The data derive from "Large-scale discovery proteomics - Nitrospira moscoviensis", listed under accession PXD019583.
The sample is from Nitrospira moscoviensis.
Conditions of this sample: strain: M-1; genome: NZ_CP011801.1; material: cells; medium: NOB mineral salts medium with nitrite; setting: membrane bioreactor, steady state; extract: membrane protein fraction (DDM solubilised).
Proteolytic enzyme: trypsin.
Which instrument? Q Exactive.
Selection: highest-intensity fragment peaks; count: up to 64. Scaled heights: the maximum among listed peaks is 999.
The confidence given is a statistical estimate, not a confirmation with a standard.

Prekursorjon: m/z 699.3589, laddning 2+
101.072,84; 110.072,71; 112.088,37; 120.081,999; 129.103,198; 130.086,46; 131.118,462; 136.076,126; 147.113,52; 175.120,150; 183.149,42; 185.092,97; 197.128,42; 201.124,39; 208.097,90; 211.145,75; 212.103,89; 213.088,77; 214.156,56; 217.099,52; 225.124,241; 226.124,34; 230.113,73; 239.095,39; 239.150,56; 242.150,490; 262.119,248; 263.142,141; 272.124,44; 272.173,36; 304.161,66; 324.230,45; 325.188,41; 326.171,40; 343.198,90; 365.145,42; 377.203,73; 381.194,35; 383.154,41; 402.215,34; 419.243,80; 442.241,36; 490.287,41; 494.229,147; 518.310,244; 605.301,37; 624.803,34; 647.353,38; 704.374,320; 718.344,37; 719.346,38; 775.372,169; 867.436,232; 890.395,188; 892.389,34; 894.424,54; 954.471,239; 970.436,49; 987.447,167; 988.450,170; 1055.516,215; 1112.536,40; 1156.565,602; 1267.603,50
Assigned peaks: 101.072 = Q immonium; 112.088 = R-NH3 immonium; 120.081 = F immonium; 136.076 = Y immonium; 212.103 = int(QT-H2O); 214.156 = a2; 225.124 = b2-NH3; 230.113 = int(QT); 242.150 = b2; 263.142 = y2; 325.188 = b3-H2O; 326.171 = b3-NH3; 343.198 = b3; 402.215 = y3-NH3; 419.243 = y3; 442.241 = int(GEVR); 518.310 = y4; 647.353 = y5; 704.374 = y6; 867.436 = y7; 954.471 = y8; 1055.516 = y9; 1156.565 = y10; 1267.603 = y11-NH3
Suggested sequence: IQTTSYGEVRPF
Estimated confidence: secure
Alternative assignments: none found
Elemental formula: C63H96N16O20 | Calculated mass: 1396.6987 Da | Bond coverage: 9 of 11 | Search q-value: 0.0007 | From protein: Peptidoglycan-associated lipoprotein (pal, A0A0K2GHI1) | Residues: 202-213 | Taxon: Nitrospira moscoviensis